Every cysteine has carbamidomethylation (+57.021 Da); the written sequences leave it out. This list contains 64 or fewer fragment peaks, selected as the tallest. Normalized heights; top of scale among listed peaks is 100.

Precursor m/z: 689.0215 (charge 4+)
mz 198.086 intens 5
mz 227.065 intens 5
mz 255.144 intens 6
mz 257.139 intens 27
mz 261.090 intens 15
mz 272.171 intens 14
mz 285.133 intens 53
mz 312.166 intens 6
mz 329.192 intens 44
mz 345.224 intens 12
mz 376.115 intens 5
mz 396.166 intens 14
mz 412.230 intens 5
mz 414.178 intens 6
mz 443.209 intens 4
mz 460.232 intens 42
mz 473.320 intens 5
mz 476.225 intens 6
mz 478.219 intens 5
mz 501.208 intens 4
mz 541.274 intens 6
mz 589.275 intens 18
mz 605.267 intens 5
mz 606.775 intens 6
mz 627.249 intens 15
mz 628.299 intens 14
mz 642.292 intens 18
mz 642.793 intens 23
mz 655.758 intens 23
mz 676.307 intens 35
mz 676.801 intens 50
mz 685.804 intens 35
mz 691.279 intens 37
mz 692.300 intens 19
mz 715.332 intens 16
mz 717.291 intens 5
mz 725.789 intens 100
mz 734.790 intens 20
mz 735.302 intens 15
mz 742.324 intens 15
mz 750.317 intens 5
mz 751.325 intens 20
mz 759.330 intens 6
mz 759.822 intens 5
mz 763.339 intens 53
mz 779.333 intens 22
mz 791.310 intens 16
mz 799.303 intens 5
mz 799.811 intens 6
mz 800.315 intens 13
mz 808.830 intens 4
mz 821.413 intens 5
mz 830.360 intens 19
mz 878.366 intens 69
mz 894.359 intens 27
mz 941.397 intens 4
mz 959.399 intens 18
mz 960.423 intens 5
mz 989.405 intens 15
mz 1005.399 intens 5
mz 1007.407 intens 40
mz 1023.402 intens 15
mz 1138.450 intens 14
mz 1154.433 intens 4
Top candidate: HFESTGRAS(+79.97)AEGASMM(+15.99)EDSSEMGPR, 50% / HFEST(+79.97)GRASAEGASMM(+15.99)EDSSEMGPR, 30% / HFES(+79.97)TGRASAEGASMM(+15.99)EDSSEMGPR, 15%
Measured neutral mass: 2752.057 Da
Labelled peaks (top candidate): {"255.14": "y2-NH3", "257.14": "a2", "261.09": "EM internal", "272.17": "y2", "285.13": "b2", "312.17": "y3-NH3", "329.19": "y3", "396.17": "b3-H2O", "414.18": "b3", "443.21": "y4-NH3", "460.23": "y4", "478.22": "b9-H3PO4^2+", "501.21": "b4", "589.28": "y5", "606.78": "b12-H3PO4^2+", "627.25": "b11^2+", "642.29": "b13-H3PO4^2+", "642.79": "b13-H3PO4^2+ 13C", "655.76": "b12^2+", "676.31": "y6", "685.80": "b14-H3PO4^2+", "691.28": "b13^2+", "725.79": "b14-H2O^2+", "734.79": "b14^2+", "735.30": "b14^2+ 13C", "751.33": "b15-H3PO4^2+", "763.34": "y7", "791.31": "b15-H2O^2+", "800.32": "b15^2+", "878.37": "y8", "989.41": "y9-H2O", "1007.41": "y9", "1154.43": "y10"}

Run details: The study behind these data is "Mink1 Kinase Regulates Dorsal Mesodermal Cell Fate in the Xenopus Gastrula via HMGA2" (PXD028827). The sample was obtained from Xenopus tropicalis. Experimental condition: material: whole embryo lysate, soluble fraction; genotype: mink1 crispant; treatment: Cas9 with mink1 sgRNA injection; time: stage 11.5. Measurements were performed with LTQ Orbitrap Elite as the instrument.